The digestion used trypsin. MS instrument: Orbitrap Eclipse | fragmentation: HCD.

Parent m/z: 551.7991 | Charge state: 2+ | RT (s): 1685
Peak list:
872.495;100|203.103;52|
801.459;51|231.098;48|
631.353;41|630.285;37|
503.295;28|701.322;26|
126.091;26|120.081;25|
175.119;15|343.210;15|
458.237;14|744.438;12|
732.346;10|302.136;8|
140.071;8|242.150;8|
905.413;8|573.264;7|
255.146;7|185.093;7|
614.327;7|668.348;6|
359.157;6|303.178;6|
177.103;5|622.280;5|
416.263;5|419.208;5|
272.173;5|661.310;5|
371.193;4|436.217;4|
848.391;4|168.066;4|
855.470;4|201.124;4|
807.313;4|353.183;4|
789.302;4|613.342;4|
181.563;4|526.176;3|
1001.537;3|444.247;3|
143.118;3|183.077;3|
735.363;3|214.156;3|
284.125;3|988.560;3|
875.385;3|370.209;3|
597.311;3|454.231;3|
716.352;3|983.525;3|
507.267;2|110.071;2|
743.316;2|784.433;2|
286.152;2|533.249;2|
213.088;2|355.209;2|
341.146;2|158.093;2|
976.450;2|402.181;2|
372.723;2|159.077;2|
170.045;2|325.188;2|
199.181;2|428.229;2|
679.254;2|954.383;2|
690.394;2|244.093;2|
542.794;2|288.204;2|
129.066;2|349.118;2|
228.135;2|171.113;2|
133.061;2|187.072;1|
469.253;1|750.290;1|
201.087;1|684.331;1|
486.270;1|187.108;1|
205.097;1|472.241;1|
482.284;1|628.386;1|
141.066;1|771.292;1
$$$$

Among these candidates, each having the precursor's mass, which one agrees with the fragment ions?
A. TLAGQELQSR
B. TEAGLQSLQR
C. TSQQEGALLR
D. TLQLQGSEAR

Answer: B
In terms of matched b and y ions, the counts are 3 for A, 14 for B, 3 for C and 2 for D.

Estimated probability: 99%
Matched peaks: 129.066 [int(AG)] | 143.118 [int(GL-28)] | 158.093 [y1-17] | 171.113 [int(GL)] | 175.119 [y1] | 183.077 [int(EA-18)] | 201.087 [int(EA)] | 201.124 [int(SL)] | 203.103 [a2] | 213.088 [b2-18] | 214.156 [int(LQ-28)] | 231.098 [b2] | 242.150 [int(LQ)] | 284.125 [b3-18] | 286.152 [y2-17] | 302.136 [b3] | 303.178 [y2] | 341.146 [b4-18] | 359.157 [b4] | 370.209 [int(AGLQ)] | 371.193 [int(EAGL)] | 372.723 [y6^2] | 416.263 [y3] | 444.247 [a5] | 454.231 [b5-18] | 472.241 [b5] | 486.270 [y4-17] | 503.295 [y4] | 542.794 [prec-18^2] | 613.342 [y5-18] | 614.327 [y5-17] | 631.353 [y5] | 744.438 [y6] | 784.433 [y7-17] | 801.459 [y7] | 855.470 [y8-17] | 872.495 [y8] | 983.525 [y9-18] | 1001.537 [y9]